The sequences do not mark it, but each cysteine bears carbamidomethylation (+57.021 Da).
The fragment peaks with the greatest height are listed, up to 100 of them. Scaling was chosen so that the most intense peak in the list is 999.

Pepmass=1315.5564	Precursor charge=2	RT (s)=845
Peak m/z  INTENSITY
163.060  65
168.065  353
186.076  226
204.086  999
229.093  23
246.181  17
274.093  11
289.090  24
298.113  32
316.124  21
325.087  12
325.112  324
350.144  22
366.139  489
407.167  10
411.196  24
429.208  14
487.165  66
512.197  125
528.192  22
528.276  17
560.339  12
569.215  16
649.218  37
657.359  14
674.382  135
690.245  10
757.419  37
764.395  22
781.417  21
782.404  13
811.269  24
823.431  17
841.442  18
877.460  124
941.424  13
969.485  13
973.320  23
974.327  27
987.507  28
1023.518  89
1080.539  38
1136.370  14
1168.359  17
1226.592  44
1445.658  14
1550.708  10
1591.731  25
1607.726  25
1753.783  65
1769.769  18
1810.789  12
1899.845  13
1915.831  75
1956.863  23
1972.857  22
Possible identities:
- GGNLSVK with an N-glycan of about 1956 Da, composition not settled (strong, 90%)
Observed mass: 2629.098 Da
Annotation: 168.07 HexNAc-2H2O oxonium, 186.08 HexNAc-H2O oxonium, 204.09 HexNAc oxonium, 229.09 b3, 246.18 y2, 366.14 HexHexNAc oxonium, 411.20 b5-H2O, 429.21 b5, 512.20 HexHexNAcFuc oxonium, 528.19 Hex2HexNAc oxonium, 528.28 b6, 560.34 y5, 674.38 Y0, 877.46 Y1, 1023.52 Y1+Fuc, 1080.54 Y2, 1226.59 Y2+Fuc

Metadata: Proteolytic enzyme: trypsin. Fragmentation was carried out by HCD.